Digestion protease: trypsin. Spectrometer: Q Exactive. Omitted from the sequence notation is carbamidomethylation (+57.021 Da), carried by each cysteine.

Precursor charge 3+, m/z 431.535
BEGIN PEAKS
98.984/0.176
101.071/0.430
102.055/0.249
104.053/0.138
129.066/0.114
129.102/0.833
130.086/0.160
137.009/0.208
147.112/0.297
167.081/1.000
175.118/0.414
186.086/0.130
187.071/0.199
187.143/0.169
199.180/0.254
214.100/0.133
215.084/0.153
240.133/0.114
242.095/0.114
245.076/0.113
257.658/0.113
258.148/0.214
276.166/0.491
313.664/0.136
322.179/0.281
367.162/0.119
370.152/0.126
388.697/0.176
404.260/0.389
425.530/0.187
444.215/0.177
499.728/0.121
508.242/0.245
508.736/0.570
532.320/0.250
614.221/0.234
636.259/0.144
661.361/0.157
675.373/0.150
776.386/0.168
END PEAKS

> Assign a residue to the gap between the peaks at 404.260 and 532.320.
Measured gap 128.060 versus residue mass 128.059: a match to glutamine (Q).

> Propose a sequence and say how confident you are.
QMQEDEQKTR
Match probability: 99%

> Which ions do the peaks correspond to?
a1 (101.071) | immonium E (102.055) | immonium M (104.053) | y1 (175.118) | b2-H2O (242.095) | int ED (245.076) | y4-H2O++ (257.658) | y4-NH3++ (258.148) | y2 (276.166) | y5-H2O++ (322.179) | b3-H2O (370.152) | y6++ (388.697) | y3 (404.260) | parent-H2O+++ (425.530) | y7-H2O++ (444.215) | y8-H2O++ (508.242) | y8-NH3++ (508.736) | y4 (532.320) | b5-H2O (614.221) | y5 (661.361) | y6 (776.386)

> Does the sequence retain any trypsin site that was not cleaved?
Missed cleavage count: 1; located after K8.

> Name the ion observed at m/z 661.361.
Ion y5 is the peak at m/z 661.361: the last 5 residues (EQKTR), charge 1+.

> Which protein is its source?
Paralemmin-1 (PALM, A0A1D5Q535, Macaca mulatta), residues 226 to 235 (shared; other genes: 1).

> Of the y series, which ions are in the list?
y1, y2, y3, y4, y5 and y6.